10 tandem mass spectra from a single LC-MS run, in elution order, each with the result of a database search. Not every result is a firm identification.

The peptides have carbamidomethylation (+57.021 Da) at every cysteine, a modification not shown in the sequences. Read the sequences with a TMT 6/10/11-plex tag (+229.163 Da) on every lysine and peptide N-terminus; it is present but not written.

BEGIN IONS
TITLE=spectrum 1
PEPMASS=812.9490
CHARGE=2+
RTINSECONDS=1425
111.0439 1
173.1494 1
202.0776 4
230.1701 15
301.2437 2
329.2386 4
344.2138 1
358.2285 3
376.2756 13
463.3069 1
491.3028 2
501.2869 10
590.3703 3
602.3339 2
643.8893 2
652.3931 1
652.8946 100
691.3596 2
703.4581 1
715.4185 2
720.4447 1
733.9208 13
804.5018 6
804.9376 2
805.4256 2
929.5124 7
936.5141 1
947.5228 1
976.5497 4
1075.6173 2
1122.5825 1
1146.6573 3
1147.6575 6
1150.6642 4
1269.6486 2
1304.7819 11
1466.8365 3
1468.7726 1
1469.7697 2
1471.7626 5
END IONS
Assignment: NTEAIAEYQK (about even); or NTEALAEYQK (less likely)
Leucine and isoleucine cannot be told apart here.
Ions assigned, taking the likeliest candidate: 230.1701 whole tag | 344.2138 b1 | 376.2756 y1

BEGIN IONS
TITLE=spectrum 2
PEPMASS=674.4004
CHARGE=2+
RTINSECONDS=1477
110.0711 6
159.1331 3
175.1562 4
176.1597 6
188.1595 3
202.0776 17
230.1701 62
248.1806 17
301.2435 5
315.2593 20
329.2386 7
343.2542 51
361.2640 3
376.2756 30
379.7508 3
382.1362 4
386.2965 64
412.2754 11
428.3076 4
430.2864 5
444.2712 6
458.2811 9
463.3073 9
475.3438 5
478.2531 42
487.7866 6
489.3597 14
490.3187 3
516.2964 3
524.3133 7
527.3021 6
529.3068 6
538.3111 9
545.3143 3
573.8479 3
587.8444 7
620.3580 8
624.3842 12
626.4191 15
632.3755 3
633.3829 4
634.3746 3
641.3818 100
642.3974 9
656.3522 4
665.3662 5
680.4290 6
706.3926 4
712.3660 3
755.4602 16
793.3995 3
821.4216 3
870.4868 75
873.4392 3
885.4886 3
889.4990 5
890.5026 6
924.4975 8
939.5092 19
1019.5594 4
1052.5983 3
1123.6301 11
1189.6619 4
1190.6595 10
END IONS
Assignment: VVVDAGDSK (highly likely)
Ions assigned: 230.1701 whole tag | 301.2435 a1 | 329.2386 b1 | 376.2756 y1 | 428.3076 b2 | 463.3073 y2 | 642.3974 b4 | 706.3926 y5 | 821.4216 y6 | 885.4886 b7 | 1019.5594 y8

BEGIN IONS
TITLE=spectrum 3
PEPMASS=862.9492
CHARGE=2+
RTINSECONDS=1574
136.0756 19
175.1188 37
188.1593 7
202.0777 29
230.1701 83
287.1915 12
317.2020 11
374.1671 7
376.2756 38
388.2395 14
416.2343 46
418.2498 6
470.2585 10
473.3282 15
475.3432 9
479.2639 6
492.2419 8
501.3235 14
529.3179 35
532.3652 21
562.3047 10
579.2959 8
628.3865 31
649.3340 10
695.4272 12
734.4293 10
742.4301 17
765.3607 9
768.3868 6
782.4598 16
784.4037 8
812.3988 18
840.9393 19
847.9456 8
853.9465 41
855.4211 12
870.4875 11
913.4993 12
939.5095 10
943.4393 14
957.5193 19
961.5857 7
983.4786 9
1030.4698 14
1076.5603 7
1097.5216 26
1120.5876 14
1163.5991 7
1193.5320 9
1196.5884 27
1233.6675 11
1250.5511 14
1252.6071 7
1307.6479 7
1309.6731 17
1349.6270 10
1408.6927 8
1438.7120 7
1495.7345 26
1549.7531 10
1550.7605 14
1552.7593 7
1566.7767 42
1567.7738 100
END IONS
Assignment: GEIVNQSYLTSER (highly likely)
Ions assigned: 136.0756 Y immonium | 175.1188 y1 | 230.1701 whole tag | 287.1915 b1 | 374.1671 y3-NH3 | 388.2395 a2 | 416.2343 b2 | 492.2419 y4 | 501.3235 a3 | 529.3179 b3 | 628.3865 b4 | 742.4301 b5 | 768.3868 y6 | 853.9465 prec-H2O++ | 855.4211 y7 | 870.4875 b6 | 939.5095 b7-H2O | 957.5193 b7 | 983.4786 y8 | 1097.5216 y9 | 1120.5876 b8 | 1196.5884 y10 | 1233.6675 b9 | 1309.6731 y11 | 1438.7120 y12

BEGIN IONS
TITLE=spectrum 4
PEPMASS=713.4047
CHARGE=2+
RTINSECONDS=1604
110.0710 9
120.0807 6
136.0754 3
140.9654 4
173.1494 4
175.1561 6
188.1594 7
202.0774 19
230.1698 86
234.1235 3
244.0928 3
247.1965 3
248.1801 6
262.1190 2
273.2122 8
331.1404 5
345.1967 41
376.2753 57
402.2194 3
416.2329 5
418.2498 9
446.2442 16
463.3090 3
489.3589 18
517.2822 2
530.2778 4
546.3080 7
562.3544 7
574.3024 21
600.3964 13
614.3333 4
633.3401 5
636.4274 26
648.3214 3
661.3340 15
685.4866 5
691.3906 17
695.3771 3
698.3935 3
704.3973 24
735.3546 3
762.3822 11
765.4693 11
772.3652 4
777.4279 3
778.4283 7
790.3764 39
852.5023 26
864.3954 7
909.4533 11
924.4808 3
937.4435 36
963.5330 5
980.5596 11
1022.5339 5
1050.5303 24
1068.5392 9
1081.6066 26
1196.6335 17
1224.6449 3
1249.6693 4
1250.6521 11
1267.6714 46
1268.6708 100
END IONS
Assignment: DTQSEFLK (almost certain)
Ions assigned: 120.0807 F immonium | 230.1698 whole tag | 345.1967 b1 | 376.2753 y1 | 418.2498 a2 | 446.2442 b2 | 489.3589 y2 | 546.3080 a3 | 574.3024 b3 | 633.3401 a4 | 636.4274 y3 | 661.3340 b4 | 704.3973 prec-H2O++ | 762.3822 a5 | 765.4693 y4 | 772.3652 b5-H2O | 790.3764 b5 | 852.5023 y5 | 909.4533 a6 | 937.4435 b6 | 963.5330 y6-NH3 | 980.5596 y6 | 1022.5339 a7 | 1050.5303 b7 | 1081.6066 y7

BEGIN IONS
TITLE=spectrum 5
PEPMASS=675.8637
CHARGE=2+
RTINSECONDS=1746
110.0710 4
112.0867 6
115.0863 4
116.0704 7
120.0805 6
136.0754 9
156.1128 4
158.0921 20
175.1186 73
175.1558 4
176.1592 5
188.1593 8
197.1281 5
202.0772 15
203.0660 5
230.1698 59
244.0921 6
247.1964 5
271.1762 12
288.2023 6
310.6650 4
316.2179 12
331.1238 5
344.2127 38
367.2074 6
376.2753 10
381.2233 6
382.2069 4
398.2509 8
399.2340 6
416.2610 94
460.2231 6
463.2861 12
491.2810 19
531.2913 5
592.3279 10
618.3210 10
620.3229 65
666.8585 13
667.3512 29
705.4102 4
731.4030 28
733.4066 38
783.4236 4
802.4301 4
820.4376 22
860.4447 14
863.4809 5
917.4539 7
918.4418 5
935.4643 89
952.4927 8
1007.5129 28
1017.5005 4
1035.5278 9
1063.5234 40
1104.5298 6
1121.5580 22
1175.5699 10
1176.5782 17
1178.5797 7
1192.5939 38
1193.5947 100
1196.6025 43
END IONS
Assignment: NFELSDQIR (almost certain)
Ions assigned: 112.0867 R-NH3 immonium | 120.0805 F immonium | 158.0921 y1-NH3 | 175.1186 y1 | 203.0660 int(SD) | 230.1698 whole tag | 244.0921 int(DQ) | 271.1762 y2-NH3 | 288.2023 y2 | 316.2179 a1 | 331.1238 int(SDQ) | 344.2127 b1 | 398.2509 y3-H2O | 399.2340 y3-NH3 | 416.2610 y3 | 463.2861 a2 | 491.2810 b2 | 531.2913 y4 | 592.3279 a3 | 618.3210 y5 | 620.3229 b3 | 666.8585 prec-H2O++ | 667.3512 prec-NH3++ | 705.4102 a4 | 731.4030 y6 | 733.4066 b4 | 802.4301 b5-H2O | 820.4376 b5 | 860.4447 y7 | 917.4539 b6-H2O | 918.4418 b6-NH3 | 935.4643 b6 | 1007.5129 y8 | 1035.5278 a7 | 1063.5234 b7

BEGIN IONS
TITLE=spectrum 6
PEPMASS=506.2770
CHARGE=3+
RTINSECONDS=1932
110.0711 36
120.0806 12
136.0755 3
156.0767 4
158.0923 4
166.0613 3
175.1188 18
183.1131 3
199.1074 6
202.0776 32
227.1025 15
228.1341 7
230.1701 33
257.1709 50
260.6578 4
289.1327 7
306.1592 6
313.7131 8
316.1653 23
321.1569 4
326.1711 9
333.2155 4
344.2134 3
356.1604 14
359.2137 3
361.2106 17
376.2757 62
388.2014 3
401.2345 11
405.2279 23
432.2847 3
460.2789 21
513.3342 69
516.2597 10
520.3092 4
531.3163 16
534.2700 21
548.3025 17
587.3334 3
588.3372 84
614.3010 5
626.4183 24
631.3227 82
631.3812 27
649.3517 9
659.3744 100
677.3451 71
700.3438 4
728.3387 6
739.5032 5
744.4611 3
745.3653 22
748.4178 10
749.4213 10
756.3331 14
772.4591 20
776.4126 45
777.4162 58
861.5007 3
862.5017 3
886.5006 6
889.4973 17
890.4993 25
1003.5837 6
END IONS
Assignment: MVAGALNPEVMR (almost certain)
Ions assigned: 158.0923 y1-NH3 | 175.1188 y1 | 199.1074 int(PE-CO) | 227.1025 int(PE) | 228.1341 int(LN) | 230.1701 whole tag | 289.1327 y2-NH3 | 306.1592 y2 | 316.1653 y5++ | 326.1711 int(PEV) | 333.2155 a1 | 361.2106 b1 | 388.2014 y3-NH3 | 405.2279 y3 | 432.2847 a2 | 460.2789 b2 | 516.2597 y4-H2O | 531.3163 b3 | 534.2700 y4 | 588.3372 b4 | 614.3010 y5-NH3 | 631.3227 y5 | 631.3812 a5 | 659.3744 b5 | 728.3387 y6-NH3 | 744.4611 a6 | 745.3653 y6 | 772.4591 b6 | 886.5006 b7

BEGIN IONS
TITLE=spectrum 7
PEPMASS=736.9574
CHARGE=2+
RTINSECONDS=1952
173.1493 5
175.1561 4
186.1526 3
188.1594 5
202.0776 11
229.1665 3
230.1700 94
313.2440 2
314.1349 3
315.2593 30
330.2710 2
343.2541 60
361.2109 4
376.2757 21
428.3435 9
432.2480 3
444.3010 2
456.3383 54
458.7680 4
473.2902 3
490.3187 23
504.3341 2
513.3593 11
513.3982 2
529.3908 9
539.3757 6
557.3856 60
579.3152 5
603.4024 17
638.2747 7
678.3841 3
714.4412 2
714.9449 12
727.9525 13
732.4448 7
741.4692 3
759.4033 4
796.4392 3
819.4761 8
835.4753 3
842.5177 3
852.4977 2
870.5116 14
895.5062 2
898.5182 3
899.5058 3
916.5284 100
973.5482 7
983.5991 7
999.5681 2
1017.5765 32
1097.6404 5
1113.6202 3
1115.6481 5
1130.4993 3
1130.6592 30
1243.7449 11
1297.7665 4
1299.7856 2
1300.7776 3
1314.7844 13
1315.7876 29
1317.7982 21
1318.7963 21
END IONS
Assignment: LLTPSEINK (almost certain)
Ions assigned: 230.1700 whole tag | 314.1349 int(PSE) | 315.2593 a1 | 343.2541 b1 | 376.2757 y1 | 428.3435 a2 | 456.3383 b2 | 458.7680 y6++ | 473.2902 y2-NH3 | 490.3187 y2 | 529.3908 a3 | 539.3757 b3-H2O | 557.3856 b3 | 603.4024 y3 | 714.4412 y4-H2O | 727.9525 prec-H2O++ | 732.4448 y4 | 741.4692 b5 | 819.4761 y5 | 842.5177 a6 | 852.4977 b6-H2O | 870.5116 b6 | 898.5182 y6-H2O | 899.5058 y6-NH3 | 916.5284 y6 | 983.5991 b7 | 999.5681 y7-H2O | 1017.5765 y7 | 1097.6404 b8 | 1130.6592 y8

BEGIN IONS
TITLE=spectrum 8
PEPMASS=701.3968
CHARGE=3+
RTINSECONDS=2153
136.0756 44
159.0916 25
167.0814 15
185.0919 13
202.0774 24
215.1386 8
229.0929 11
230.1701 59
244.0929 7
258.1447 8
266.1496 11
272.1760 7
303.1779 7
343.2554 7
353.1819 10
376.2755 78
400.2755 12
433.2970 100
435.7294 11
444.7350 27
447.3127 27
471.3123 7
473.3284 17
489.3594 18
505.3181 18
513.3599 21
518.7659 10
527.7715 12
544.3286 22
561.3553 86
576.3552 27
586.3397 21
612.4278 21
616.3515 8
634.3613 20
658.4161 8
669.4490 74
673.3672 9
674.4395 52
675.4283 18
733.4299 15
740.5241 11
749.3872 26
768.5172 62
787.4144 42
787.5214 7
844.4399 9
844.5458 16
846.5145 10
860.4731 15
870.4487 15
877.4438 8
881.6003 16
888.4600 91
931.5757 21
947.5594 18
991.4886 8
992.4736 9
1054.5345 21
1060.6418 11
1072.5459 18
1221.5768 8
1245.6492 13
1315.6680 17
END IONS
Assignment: LQDSNTPSVSGLLQGK (almost certain)
Ions assigned: 167.0814 int(PS-H2O) | 185.0919 int(PS) | 230.1701 whole tag | 244.0929 int(QD) | 258.1447 int(SGL) | 343.2554 b1 | 376.2755 y1 | 433.2970 y2 | 471.3123 b2 | 544.3286 y3-NH3 | 561.3553 y3 | 586.3397 b3 | 673.3672 b4 | 674.4395 y4 | 787.4144 b5 | 787.5214 y5 | 844.5458 y6 | 870.4487 b6-H2O | 888.4600 b6 | 931.5757 y7 | 1054.5345 b8-H2O | 1072.5459 b8 | 1315.6680 b11

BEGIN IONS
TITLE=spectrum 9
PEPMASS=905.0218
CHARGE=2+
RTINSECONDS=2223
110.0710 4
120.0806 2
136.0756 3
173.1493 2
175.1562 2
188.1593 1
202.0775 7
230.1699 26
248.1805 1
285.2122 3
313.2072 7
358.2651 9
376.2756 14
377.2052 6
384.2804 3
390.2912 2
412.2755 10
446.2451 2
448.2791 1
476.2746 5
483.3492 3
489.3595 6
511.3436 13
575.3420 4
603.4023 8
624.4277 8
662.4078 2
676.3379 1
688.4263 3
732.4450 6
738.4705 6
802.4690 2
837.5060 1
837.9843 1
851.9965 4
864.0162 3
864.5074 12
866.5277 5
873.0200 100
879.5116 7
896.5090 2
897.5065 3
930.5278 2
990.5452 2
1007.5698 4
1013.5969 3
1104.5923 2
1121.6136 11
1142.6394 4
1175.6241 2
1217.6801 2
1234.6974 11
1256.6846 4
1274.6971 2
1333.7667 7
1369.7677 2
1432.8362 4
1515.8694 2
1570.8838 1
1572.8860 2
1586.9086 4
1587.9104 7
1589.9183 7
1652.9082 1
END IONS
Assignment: M[+15.9949]VVLNQFENLK (almost certain)
Ions assigned: 120.0806 F immonium | 230.1699 whole tag | 358.2651 y1-H2O | 376.2756 y1 | 377.2052 b1 | 412.2755 b2-CH4SO | 448.2791 a2 | 476.2746 b2 | 489.3595 y2 | 511.3436 b3-CH4SO | 575.3420 b3 | 603.4023 y3 | 624.4277 b4-CH4SO | 688.4263 b4 | 732.4450 y4 | 738.4705 b5-CH4SO | 802.4690 b5 | 866.5277 b6-CH4SO | 873.0200 prec-CH4SO++ | 879.5116 y5 | 896.5090 prec-NH3++ | 930.5278 b6 | 990.5452 y6-NH3 | 1007.5698 y6 | 1013.5969 b7-CH4SO | 1104.5923 y7-NH3 | 1121.6136 y7 | 1142.6394 b8-CH4SO | 1217.6801 y8-NH3 | 1234.6974 y8 | 1256.6846 b9-CH4SO | 1333.7667 y9 | 1369.7677 b10-CH4SO | 1432.8362 y10

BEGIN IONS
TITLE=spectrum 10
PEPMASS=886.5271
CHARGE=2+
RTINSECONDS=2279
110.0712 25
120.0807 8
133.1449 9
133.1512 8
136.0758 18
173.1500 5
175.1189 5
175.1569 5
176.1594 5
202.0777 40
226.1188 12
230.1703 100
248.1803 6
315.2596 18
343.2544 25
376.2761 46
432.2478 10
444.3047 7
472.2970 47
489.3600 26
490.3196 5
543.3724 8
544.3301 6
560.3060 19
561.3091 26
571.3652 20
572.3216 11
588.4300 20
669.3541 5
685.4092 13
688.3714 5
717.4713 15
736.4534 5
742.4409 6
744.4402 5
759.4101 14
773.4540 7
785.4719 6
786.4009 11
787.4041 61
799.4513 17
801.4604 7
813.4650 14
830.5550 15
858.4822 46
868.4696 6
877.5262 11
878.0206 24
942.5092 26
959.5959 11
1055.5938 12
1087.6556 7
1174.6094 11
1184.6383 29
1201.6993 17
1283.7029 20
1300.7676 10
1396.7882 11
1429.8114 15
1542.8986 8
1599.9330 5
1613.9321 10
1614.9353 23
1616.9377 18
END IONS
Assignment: IEVNQELEVLK (highly likely)
Ions assigned: 230.1703 whole tag | 315.2596 a1 | 343.2544 b1 | 376.2761 y1 | 444.3047 a2 | 472.2970 b2 | 489.3600 y2 | 543.3724 a3 | 544.3301 y7++ | 571.3652 b3 | 588.4300 y3 | 685.4092 b4 | 717.4713 y4 | 785.4719 a5 | 813.4650 b5 | 830.5550 y5 | 877.5262 prec-H2O++ | 878.0206 prec-NH3++ | 942.5092 b6 | 959.5959 y6 | 1055.5938 b7 | 1087.6556 y7 | 1184.6383 b8 | 1201.6993 y8 | 1283.7029 b9 | 1300.7676 y9 | 1396.7882 b10 | 1429.8114 y10

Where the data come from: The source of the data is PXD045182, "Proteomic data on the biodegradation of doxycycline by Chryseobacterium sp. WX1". Species: Chryseobacterium sp. P567. A doxycycline-degrading bacterium, Chryseobacterium sp. WX1, was studied to understand the molecular basis of doxycycline degradation. Cells were grown in triplicate in degradation medium with or without doxycycline (50 mg/L) for 24 h, and proteomes were compared by TMT-labelled quantitative proteomics, with the pooled TMT sample fractionated into 14 runs. Sample details: strain: WX1; material: cells; time: 24 h; medium: doxycycline degradation medium. For digestion, trypsin was used. Instrument: Orbitrap Exploris 480, HCD.